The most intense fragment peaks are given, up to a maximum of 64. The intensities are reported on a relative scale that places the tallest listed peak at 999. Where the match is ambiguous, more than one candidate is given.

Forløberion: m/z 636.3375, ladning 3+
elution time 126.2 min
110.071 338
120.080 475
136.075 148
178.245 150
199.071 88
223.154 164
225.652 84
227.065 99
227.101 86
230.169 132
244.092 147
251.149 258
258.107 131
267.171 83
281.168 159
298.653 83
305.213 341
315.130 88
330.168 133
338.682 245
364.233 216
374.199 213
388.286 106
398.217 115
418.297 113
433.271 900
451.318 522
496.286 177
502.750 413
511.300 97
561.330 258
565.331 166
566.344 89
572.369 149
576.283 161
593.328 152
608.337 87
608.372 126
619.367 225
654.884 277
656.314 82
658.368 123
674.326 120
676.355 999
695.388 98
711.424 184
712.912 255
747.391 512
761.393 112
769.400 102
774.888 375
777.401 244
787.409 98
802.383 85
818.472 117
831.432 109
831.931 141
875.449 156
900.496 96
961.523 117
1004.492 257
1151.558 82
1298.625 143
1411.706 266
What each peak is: 496.286 -> y4; 433.271 -> b1; 561.330 -> b2; 676.355 -> b3; 747.391 -> b4; 875.449 -> b5; 1004.492 -> b6; 1151.558 -> b7; 1298.625 -> b8; 1411.706 -> b9; 774.888 -> b10(2+); 831.432 -> b11(2+); 315.130 -> int QDA; 364.233 -> int LHL; 398.217 -> int FLH; 511.300 -> int FLHL; 110.071 -> immonium H; 120.080 -> immonium F; 305.213 -> intact tag; 831.931 -> b11(2+) iso1
Best match: (+304.21)-QQDAQEFFLHLIN
Conf.: 0.99
PTMs: a TMTpro tag on the N-terminus
Elemental formula: C81[13C]7H132N20[15N]2O25
Calculated monoisotopic mass: 1905.9910 Da
Precursor mass error: -0.1 ppm
Explained intensity: 47%
Cleavages seen: 11 of 12
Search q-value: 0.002
Source protein: Ubiquitin carboxyl-terminal hydrolase 5 (USP5, P45974)
Residues: 433-445
Taxon: Homo sapiens
Observed mass: 1905.991 Da

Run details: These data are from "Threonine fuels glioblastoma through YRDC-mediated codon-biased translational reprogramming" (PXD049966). Sample origin: Homo sapiens. Recorded for this sample: strain: GSC456; material: glioblastoma stem cells; health: glioblastoma; fraction: 04. Proteolytic enzyme: trypsin. Instrument: Orbitrap Fusion Lumos; fragmentation: HCD.